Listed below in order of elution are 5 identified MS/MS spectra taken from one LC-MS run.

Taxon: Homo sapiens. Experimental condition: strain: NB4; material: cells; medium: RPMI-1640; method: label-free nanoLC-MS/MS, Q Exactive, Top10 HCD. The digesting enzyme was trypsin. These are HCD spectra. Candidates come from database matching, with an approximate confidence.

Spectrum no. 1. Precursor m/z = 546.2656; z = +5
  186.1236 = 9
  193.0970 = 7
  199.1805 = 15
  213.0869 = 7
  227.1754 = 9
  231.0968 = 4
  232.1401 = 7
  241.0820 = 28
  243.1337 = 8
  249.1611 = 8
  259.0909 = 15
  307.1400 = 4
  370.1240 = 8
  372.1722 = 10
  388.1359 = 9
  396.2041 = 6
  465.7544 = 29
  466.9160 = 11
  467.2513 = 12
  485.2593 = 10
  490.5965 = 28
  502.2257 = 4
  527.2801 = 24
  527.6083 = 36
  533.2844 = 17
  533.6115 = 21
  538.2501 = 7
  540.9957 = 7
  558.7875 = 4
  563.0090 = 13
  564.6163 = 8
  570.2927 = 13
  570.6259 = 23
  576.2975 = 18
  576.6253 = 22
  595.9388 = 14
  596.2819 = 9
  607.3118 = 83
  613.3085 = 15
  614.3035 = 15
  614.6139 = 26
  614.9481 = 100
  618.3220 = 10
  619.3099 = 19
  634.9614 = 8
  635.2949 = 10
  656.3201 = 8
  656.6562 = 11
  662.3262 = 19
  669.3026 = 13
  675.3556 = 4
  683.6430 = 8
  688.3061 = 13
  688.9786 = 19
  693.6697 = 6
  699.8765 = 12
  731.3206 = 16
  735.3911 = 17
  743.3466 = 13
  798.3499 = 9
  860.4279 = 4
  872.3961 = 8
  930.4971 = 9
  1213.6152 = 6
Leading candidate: ILEQ[Deamidated]EEEEEQAGKPGEPSKKEEGR, 98%
Error: +1.2 ppm
Explained intensity: 40%
Species: Homo sapiens
Peak labels:
y2	232.1401
y5	618.3220
y8	930.4971
y8^2	465.7544
y10^2	558.7875
y11	1213.6152
y11^2	607.3118
y13^2	699.8765
y13^3	466.9160
y14^2	735.3911
y14^3	490.5965
y15^3	533.2844
y16^3	576.2975
y17^3	619.3099
y18^3	662.3262
b2	227.1754
b4	485.2593
b5	614.3035
b6	743.3466
b7	872.3961
b4-18	467.2513
a2	199.1805
EQ[Deamidated]E-18 internal	370.1240
EQ[Deamidated]E internal	388.1359

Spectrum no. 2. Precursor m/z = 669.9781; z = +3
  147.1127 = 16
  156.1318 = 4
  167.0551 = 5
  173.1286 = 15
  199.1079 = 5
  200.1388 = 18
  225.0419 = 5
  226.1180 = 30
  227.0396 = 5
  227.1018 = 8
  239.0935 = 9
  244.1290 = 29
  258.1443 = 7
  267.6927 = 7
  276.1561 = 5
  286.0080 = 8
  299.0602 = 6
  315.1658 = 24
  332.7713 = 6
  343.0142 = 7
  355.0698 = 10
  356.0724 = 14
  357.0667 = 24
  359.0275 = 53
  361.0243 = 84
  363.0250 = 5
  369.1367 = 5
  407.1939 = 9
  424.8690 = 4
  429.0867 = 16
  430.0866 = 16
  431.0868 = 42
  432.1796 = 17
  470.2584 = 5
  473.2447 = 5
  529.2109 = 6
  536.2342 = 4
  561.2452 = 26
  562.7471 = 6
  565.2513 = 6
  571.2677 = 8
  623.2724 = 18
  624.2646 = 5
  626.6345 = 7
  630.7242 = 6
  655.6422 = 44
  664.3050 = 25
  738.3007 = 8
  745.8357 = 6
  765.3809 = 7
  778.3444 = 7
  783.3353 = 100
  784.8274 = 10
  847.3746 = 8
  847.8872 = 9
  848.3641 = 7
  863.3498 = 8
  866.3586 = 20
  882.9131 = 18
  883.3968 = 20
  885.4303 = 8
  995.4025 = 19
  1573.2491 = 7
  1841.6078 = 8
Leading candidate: [Carbamyl]-SLAKPETDKEQDSEMEK, 99%
Error: +1.1 ppm
Explained intensity: 38%
Species: Homo sapiens
Peak labels:
y1	147.1127
y2	276.1561
y3	407.1939
y4	536.2342
y5	623.2724
y6	738.3007
y7	866.3586
y8	995.4025
y13^2	783.3353
y14^2	847.3746
y15^2	882.9131
y16^3	626.6345
b2	244.1290
b3	315.1658
b8	885.4303
y2-18	258.1443
b2-18	226.1180
parent-17^3	664.3050
PETDK internal	571.2677

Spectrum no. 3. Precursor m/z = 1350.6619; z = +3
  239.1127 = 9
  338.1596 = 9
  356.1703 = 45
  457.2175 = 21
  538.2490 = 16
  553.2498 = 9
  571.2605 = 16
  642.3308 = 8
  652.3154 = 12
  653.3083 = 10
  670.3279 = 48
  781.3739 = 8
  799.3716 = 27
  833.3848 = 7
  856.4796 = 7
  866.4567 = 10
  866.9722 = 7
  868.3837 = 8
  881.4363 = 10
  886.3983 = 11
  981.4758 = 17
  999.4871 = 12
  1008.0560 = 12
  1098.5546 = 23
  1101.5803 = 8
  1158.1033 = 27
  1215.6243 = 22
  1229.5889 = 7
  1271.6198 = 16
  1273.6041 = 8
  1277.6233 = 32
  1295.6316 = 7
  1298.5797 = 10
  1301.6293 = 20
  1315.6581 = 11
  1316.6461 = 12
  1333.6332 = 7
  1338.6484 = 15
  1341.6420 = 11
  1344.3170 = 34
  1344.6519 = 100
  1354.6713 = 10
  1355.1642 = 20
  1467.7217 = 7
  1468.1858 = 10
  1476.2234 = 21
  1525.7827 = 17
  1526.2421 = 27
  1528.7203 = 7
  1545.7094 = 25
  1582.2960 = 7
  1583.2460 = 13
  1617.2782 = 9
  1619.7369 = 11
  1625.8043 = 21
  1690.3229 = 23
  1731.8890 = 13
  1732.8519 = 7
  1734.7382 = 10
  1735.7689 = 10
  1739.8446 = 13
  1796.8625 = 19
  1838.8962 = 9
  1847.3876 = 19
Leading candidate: FAHTNVESLVNEYDDNGEGIILFRPSHLTNKFEDK at M+1, 90%
Explained intensity: 76%
Species: Homo sapiens
Peak labels:
y4	538.2490
y7	881.4363
y11	1315.6581
y14	1731.8890
y14^2	866.4567
y17^2	1008.0560
y20^2	1158.1033
y21^2	1215.6243
y23^2	1354.6713
y25^2	1476.2234
y27^2	1582.2960
y28^2	1625.8043
y29^2	1690.3229
y30^2	1739.8446
y31^2	1796.8625
y32^2	1847.3876
y33^3	1277.6233
b3	356.1703
b4	457.2175
b5	571.2605
b6	670.3279
b7	799.3716
b8	886.3983
b9	999.4871
b10	1098.5546
b12	1341.6420
b14	1619.7369
b15	1734.7382
y25-17^2	1467.7217
y28-17^2	1617.2782
y32-17^2	1838.8962
b3-18	338.1596
b5-18	553.2498
b6-18	652.3154
b6-17	653.3083
b7-18	781.3739
b8-18	868.3837
b9-18	981.4758
a6	642.3308
parent-18^3	1344.3170
parent-17^3	1344.6519
HT internal	239.1127
y23^2+i	1355.1642

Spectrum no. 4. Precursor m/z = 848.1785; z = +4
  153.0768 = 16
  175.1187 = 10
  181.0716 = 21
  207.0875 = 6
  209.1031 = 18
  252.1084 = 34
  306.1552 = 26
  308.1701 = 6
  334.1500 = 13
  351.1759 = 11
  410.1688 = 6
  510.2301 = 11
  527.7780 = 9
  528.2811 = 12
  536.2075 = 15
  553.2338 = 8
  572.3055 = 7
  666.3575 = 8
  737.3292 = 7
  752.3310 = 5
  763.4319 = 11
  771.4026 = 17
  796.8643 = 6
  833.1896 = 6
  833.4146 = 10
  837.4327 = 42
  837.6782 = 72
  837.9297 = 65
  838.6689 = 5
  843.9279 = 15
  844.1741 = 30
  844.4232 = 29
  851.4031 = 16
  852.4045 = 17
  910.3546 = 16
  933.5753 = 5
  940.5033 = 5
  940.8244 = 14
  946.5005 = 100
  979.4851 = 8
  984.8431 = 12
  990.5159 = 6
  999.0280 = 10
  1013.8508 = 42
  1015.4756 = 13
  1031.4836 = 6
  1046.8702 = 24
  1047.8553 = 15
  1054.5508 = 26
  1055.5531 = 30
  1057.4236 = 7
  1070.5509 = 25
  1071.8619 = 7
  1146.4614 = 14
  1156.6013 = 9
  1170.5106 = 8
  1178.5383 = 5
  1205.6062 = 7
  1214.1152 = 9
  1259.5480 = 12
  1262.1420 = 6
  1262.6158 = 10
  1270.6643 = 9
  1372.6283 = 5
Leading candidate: [Carbamyl]-HAVSDPSILDSLDLNEDEREVLINNINRR, 90%
Error: -3.6 ppm
Explained intensity: 45%
Species: Homo sapiens
Peak labels:
y1	175.1187
y12^2	763.4319
y16^2	999.0280
y16^3	666.3575
y19^2	1156.6013
y19^3	771.4026
y20^2	1214.1152
y21^2	1270.6643
y24^3	946.5005
y25^3	984.8431
y26^3	1013.8508
y27^3	1046.8702
y28^3	1070.5509
b1	181.0716
b2	252.1084
b3	351.1759
b5	553.2338
b7	737.3292
y16-17^2	990.5159
y20-17^2	1205.6062
y21-17^2	1262.1420
a1	153.0768
parent-17^4	843.9279
parent-17^4+i	844.1741
parent-17^4+2i	844.4232

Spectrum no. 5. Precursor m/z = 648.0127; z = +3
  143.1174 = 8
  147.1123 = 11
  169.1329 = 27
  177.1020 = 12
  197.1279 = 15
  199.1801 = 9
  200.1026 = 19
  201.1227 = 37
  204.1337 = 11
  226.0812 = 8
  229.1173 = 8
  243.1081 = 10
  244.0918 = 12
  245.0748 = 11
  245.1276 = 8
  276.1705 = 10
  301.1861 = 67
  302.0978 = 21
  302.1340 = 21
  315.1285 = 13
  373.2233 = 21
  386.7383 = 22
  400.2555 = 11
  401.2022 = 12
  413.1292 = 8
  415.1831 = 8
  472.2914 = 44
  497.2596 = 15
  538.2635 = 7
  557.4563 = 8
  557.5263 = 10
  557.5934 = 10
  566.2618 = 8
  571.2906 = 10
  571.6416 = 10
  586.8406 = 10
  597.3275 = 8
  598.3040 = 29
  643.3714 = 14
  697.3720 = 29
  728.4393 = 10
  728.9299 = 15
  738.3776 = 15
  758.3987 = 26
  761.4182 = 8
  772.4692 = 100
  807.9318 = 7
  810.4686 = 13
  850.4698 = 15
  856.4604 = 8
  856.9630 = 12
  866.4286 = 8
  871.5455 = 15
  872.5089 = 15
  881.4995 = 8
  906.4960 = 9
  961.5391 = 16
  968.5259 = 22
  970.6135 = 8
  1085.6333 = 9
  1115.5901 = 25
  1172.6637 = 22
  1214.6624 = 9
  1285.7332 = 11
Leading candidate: [Carbamyl]-AQDEGLLSDVVPFKVPGK, 99%
Error: -2.3 ppm
Explained intensity: 46%
Species: Homo sapiens
Peak labels:
y1	147.1123
y2	204.1337
y3	301.1861
y4	400.2555
y7	772.4692
y7^2	386.7383
y8	871.5455
y9	970.6135
y10	1085.6333
y11	1172.6637
y11^2	586.8406
y12	1285.7332
y12^2	643.3714
y14^2	728.4393
y16^2	850.4698
b2	243.1081
b2-17	226.0812
DEG internal	302.0978
SDV internal	302.1340
PFK internal	373.2233
SDVV internal	401.2022
DEGL internal	415.1831
VPFK internal	472.2914